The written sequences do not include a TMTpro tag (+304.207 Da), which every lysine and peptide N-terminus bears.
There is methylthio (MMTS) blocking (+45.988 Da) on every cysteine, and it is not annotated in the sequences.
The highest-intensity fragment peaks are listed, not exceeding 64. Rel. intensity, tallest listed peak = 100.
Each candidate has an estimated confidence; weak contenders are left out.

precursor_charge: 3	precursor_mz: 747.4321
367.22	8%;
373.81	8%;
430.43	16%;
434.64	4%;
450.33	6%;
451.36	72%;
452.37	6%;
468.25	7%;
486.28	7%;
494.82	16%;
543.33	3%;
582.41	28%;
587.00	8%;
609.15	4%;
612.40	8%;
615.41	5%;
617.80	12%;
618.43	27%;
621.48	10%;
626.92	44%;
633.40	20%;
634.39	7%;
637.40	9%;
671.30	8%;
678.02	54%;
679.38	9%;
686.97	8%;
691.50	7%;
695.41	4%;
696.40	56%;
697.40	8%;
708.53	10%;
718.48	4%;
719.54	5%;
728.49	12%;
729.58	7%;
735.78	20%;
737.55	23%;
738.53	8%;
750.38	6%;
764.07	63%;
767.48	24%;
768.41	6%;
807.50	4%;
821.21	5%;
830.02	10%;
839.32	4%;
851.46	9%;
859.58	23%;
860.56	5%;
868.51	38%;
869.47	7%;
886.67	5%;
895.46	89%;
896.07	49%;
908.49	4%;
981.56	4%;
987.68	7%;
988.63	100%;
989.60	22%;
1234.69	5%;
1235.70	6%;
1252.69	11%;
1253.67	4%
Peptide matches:
* GASLLLEPSSLTANMK | near certain
Modifications: only the fixed ones | Molecular formula: C86[13C]14H172N20[15N]4O30S | Calculated monoisotopic mass: 2239.2743 Da | Error: +0.1 ppm | Share of listed intensity explained: 79% | Bond coverage: 12 of 15 | Organism: Homo sapiens | Measured neutral mass: 2239.274 Da | Termini: one end was not made by the enzyme | Residues the ladder does not order: G1-L4
Fragment ions: 373.81 b5(2+); 430.43 b6(2+); 451.36 y1; 452.37 y1 isotope; 494.82 b7(2+); 543.33 b8(2+); 582.41 y2; 587.00 b9(2+); 615.41 b4-18; 621.48 b10-18(2+); 626.92 y9(2+); 633.40 b4; 634.39 b4 isotope; 678.02 b11-18(2+); 679.38 y3-17; 686.97 b11(2+); 691.50 y10(2+); 696.40 y3; 697.40 y3 isotope; 718.48 a5; 728.49 b5-18 or b12-18(2+); 737.55 b12(2+); 764.07 b13-18(2+); 767.48 y4; 768.41 y4 isotope; 830.02 b14(2+); 851.46 y5-17; 859.58 b6; 860.56 b6 isotope; 868.51 y5; 869.47 y5 isotope; 886.67 b15-18(2+); 895.46 b15(2+); 981.56 y6; 988.63 b7; 989.60 b7 isotope; 1234.69 y9-18; 1235.70 y9-17; 1252.69 y9; 1253.67 y9 isotope

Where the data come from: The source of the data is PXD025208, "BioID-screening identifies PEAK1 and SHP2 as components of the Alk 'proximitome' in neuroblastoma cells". The sample under study is from Homo sapiens. The study used BioID proximity labelling to identify proteins near the receptor tyrosine kinase ALK in neuroblastoma cells. Cells expressing inducible ALK-BirA* fusions were stimulated with ALKAL ligands with or without the ALK inhibitor lorlatinib. Biotinylated proteins were pulled down and quantified by TMT multiplexing. Conditions of this sample: strain: neuroblastoma cell line expressing inducible ALK-BirA*; material: cells; extract: streptavidin pull-down of biotinylated proteins. Protease: trypsin. The mass spectrometer used was Orbitrap Fusion Lumos, with CID as the fragmentation method. Fragment m/z values are accurate only to about 0.5.